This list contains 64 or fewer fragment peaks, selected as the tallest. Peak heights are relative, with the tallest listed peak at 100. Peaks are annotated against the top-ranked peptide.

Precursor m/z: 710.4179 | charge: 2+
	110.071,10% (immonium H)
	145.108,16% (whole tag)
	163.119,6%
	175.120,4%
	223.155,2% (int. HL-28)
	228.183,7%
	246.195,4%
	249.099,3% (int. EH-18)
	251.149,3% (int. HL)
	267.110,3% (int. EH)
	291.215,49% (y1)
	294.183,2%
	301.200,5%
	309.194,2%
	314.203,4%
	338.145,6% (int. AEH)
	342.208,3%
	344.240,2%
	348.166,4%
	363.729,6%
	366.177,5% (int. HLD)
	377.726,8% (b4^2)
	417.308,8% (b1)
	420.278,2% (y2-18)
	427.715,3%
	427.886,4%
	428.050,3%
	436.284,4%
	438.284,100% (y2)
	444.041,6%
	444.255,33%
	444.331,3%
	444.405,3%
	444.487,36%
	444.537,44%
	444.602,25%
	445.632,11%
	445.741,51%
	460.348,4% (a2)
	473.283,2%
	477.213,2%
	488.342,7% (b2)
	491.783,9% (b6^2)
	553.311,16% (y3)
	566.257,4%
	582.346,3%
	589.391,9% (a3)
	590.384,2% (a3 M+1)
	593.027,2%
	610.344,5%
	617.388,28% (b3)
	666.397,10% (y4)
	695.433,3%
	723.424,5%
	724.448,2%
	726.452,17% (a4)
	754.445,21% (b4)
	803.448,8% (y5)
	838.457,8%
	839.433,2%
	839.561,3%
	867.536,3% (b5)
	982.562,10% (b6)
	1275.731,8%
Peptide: [iTRAQ4plex]-K[iTRAQ4plex]AEHLDFK[iTRAQ4plex]
Reliability: 0.99
PTMs: an iTRAQ 4-plex tag on the N-terminus, an iTRAQ 4-plex tag on K1 and an iTRAQ 4-plex tag on K8
Backbone bonds with an ion: 7 of 7
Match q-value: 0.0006

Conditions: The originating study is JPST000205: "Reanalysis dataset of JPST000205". This one is from Homo sapiens. The sample: strain: HCT116; material: cells; health: colorectal cancer; itraq mix: metastatic clone (116, 117) vs non-metastatic parent clone (114, 115). The digest was prepared with trypsin. Recorded on LTQ Orbitrap Velos.